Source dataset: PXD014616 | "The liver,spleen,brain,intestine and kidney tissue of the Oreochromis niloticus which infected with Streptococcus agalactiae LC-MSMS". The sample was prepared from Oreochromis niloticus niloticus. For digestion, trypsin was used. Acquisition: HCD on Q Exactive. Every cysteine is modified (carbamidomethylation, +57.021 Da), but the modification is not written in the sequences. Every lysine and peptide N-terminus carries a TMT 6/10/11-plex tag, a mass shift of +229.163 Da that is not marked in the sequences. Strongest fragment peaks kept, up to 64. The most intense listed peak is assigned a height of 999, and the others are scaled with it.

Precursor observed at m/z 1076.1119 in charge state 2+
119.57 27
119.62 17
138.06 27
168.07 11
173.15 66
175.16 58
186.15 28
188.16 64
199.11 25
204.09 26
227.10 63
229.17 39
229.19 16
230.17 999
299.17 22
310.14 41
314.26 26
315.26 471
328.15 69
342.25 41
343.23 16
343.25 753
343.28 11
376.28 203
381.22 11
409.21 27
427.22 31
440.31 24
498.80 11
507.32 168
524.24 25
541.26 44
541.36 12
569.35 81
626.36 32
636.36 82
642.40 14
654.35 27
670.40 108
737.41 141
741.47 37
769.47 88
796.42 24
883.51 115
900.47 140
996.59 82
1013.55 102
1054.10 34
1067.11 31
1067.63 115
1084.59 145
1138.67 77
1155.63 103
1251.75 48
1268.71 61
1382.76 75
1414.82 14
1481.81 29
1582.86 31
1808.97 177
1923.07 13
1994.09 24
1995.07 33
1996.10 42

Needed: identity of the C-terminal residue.
Lysine, symbol K.

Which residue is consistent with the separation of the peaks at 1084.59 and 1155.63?
Gap 71.04: alanine (A), residue mass 71.04.

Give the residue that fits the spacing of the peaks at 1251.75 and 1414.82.
The gap comes to 163.07. The residue that fits is tyrosine (Y), residue mass 163.06.

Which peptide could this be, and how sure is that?
LPETVNLAALYTEMK, 0.99

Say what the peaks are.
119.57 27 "?"
119.62 17 "?"
138.06 27 "?"
168.07 11 "?"
173.15 66 "?"
175.16 58 "?"
186.15 28 "?"
188.16 64 "?"
199.11 25 "PE-CO internal"
204.09 26 "?"
227.10 63 "PE internal"
229.17 39 "?"
229.19 16 "?"
230.17 999 "whole tag"
299.17 22 "NLA internal"
310.14 41 "PET-H2O internal"
314.26 26 "?"
315.26 471 "a_1"
328.15 69 "PET internal"
342.25 41 "?"
343.23 16 "?"
343.25 753 "b_1"
343.28 11 "?"
376.28 203 "y_1"
381.22 11 "?"
409.21 27 "?"
427.22 31 "PETV internal"
440.31 24 "b_2"
498.80 11 "?"
507.32 168 "y_2"
524.24 25 "?"
541.26 44 "PETVN internal"
541.36 12 "a_3"
569.35 81 "b_3"
626.36 32 "?"
636.36 82 "y_3"
642.40 14 "a_4"
654.35 27 "PETVNL internal"
670.40 108 "b_4"
737.41 141 "y_4"
741.47 37 "a_5"
769.47 88 "b_5"
796.42 24 "?"
883.51 115 "b_6"
900.47 140 "y_5"
996.59 82 "b_7"
1013.55 102 "y_6"
1054.10 34 "?"
1067.11 31 "prec-H2O 2+"
1067.63 115 "b_8"
1084.59 145 "y_7"
1138.67 77 "b_9"
1155.63 103 "y_8"
1251.75 48 "b_10"
1268.71 61 "y_9"
1382.76 75 "y_10"
1414.82 14 "b_11"
1481.81 29 "y_11"
1582.86 31 "y_12"
1808.97 177 "y_14"
1923.07 13 "?"
1994.09 24 "?"
1995.07 33 "?"
1996.10 42 "?"